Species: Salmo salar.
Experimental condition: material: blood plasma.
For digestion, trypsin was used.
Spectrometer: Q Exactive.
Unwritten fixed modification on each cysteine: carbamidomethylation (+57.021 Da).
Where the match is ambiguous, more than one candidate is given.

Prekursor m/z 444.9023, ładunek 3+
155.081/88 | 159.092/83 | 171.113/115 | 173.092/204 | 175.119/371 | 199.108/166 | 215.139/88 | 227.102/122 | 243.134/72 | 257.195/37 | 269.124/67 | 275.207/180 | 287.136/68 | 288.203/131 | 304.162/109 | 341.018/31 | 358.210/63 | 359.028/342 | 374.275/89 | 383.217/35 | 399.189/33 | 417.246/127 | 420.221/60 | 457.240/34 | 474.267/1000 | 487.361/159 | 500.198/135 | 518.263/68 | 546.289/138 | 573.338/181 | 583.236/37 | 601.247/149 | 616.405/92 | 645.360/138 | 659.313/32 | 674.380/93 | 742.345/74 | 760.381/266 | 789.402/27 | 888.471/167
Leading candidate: TKQWDTVGLER - secure, 99%
Chemical formula: C58H93N17O19
Bonds covered: 8 of 10
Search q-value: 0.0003
Source protein: Complement C3 isoform X1 (LOC106564830, A0A1S3L7F1)
Order not fixed by the main ion series: T1-Q3
Labelled peaks:
175.119 y(1)
304.162 y(2)
417.246 y(3)
474.267 y(4)
573.338 y(5)
674.380 y(6)
789.402 y(7)
358.210 b(3)
659.313 b(5)
287.136 y(2)-NH3
457.240 y(4)-NH3
742.345 b(6)-H2O
171.113 internal GL
215.139 internal LE-CO
243.134 internal LE
159.092 imm(W)
Probable second peptide in the scan: TPEASDLELVKK [z=3] - b(2) 199.108, y(2) 275.207, y(3) 374.275, b(4) 399.189, y(4) 487.361, b(6) 601.247, y(5) 616.405